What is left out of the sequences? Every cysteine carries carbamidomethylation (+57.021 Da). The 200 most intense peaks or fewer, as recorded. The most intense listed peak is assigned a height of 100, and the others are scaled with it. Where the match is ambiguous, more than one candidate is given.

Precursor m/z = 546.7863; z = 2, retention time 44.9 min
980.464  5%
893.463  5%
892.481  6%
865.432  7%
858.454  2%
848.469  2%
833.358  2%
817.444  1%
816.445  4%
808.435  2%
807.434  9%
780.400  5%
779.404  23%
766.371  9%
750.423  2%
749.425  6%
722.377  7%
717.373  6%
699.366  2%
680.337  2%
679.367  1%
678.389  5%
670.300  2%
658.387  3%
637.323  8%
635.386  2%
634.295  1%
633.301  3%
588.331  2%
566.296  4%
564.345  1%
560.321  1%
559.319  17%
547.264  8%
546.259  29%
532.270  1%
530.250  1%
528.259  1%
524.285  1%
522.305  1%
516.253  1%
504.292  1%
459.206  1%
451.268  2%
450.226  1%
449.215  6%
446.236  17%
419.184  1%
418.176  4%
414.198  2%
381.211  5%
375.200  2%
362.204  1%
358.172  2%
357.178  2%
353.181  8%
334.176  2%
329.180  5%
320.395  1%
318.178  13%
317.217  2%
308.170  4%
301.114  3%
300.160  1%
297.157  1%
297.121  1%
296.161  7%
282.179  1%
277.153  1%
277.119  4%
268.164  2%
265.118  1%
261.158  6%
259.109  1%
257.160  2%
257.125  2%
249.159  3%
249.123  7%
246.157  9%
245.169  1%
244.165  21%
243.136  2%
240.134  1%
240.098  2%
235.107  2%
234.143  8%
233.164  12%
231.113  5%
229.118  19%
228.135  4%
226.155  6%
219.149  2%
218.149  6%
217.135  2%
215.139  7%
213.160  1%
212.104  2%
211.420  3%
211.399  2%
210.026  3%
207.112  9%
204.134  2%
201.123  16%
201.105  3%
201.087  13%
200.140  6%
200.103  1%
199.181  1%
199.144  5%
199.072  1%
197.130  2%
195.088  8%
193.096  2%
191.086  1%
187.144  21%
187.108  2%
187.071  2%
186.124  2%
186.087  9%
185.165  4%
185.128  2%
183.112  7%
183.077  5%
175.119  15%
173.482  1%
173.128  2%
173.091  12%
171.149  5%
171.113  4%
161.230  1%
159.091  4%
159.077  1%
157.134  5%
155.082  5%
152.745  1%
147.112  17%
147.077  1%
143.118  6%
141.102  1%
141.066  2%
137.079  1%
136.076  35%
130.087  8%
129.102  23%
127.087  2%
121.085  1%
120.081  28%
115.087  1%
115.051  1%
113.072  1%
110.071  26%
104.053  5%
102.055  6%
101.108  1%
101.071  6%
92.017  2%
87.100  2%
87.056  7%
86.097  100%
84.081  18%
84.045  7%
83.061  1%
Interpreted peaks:
175.12 y1 +R
246.16 y2 +A
375.20 y3 +E
446.24 y4 +A
559.32 y5 +I
722.38 y6 +Y
779.40 y7 +G
892.48 y8 +L
201.09 b2 +EA
358.17 y3-NH3
183.08 b2-H2O
296.16 b3-H2O
353.18 b4-H2O
516.25 b5-H2O
102.06 a1
173.09 a2
334.18 internal-LGY
84.05 imm(E-H2O)
86.10 imm(L/I)
136.08 imm(Y)
87.10 imm(L/I) isotope
137.08 imm(Y) isotope
560.32 y5 isotope
780.40 y7 isotope
Proposed peptide: EALGYIAEAR
Posterior probability: 99%
Mods: none | Chemical formula: C48H77N13O16 | Share of listed intensity explained: 32% | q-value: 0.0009 | Precursor neutral mass: 1091.558 Da | Residues whose order the peaks leave open: E1-A2
Likely co-fragmented peptide: LDVEANAFSK (2+), giving y1 147.11, b2 229.12, y2 234.14, y3 381.21, y5 566.30, y7 766.37, y9 980.46

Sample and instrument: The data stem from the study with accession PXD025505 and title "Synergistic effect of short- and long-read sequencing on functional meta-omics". The sample: organism: human gut metagenome; material: feces; clinical group: healthy; extract: protein fraction from sequential DNA/RNA/protein extraction, in-gel tryptic digest. The digestion used trypsin. Recorded on Q Exactive HF.